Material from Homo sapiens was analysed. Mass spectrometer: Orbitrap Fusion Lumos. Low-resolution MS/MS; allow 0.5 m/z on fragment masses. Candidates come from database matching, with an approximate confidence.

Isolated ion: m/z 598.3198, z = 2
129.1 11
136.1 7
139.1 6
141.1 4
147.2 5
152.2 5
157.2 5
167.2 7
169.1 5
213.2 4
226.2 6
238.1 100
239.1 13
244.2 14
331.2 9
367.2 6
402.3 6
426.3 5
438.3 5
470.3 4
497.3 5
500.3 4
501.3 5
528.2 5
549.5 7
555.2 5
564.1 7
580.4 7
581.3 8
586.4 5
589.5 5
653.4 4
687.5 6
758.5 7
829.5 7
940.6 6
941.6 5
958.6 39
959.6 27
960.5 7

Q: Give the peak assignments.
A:
b2: 239.1
y2: 331.2
y8: 829.5
y7: 758.5
b3: 367.2
y3: 402.3
y9-NH3: 940.6
y5: 586.4
b4: 438.3
y1-H2O: 157.2
y4-H2O: 497.3
a7: 653.4
b2-H3PO4: 141.1

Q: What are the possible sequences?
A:
- S[+79.9663]AKATAALARR - 0.99

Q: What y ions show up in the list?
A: y2, y3, y5, y7 and y8.

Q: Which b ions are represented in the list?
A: b2, b3 and b4.

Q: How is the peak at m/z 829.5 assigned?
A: m/z 829.5 = y8; the last 8 residues (ATAALARR), charge 1+.

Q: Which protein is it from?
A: Uncharacterized protein C19orf47 (C19orf47, Q8N9M1), residues 179 to 189.